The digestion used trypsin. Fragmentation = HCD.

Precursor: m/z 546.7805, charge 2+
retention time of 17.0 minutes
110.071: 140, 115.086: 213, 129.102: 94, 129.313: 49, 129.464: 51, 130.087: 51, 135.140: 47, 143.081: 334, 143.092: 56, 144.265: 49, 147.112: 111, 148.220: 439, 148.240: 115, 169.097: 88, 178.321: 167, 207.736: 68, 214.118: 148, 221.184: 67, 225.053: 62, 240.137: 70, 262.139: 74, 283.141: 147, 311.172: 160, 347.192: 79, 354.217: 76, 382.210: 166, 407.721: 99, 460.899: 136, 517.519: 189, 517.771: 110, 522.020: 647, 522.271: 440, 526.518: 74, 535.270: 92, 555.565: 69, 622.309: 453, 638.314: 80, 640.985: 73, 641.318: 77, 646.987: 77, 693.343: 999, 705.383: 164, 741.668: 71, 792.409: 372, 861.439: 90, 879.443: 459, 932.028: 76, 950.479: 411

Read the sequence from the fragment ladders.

The precursor appears at m/z 546.7805 with charge 2+; its neutral mass is 1091.546 Da.

y ladder as read from the C-terminus, with water plus a proton (19.018) as the base:
y1 147.112: +128.094 = K
y2 262.139: +115.027 = D
y ion 535.270: +273.131 = maybe S + W; order not shown
y ion 622.309: +87.039 = S
y ion 693.343: +71.034 = A
y ion 792.409: +99.066 = V
y ion 879.443: +87.034 = S
y ion 950.479: +71.036 = A
Going from the last y ion to the whole peptide (MH+): 142.07 = a mass that would fit A + A

b-ion series, N-terminus onward, starting at 1.007 (a proton):
b2 143.081: +142.074 = a mass that would fit A + A
b3 214.118: +71.037 = A

Putting the steps together: [142.074]ASVAS[273.131]DK. This is not a full sequence.

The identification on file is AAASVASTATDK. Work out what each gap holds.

- AA: calculated 142.074, observed 142.074
- TAT: calculated 273.132, observed 273.131
Whole peptide: calculated 1091.546 Da, measured 1091.546.

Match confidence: 99%
Matched peaks: y1 +K 147.11, y2 +D 262.14, y5 +TAT 535.27, y6 +S 622.31, y7 +A 693.34, y8 +V 792.41, y9 +S 879.44, y10 +A 950.48, b2 +AA 143.08, b3 +A 214.12, y1-H2O 129.10, y1-NH3 130.09, y9-H2O 861.44, b4-H2O 283.14, b5-H2O 382.21, b8-H2O 641.32, a2 115.09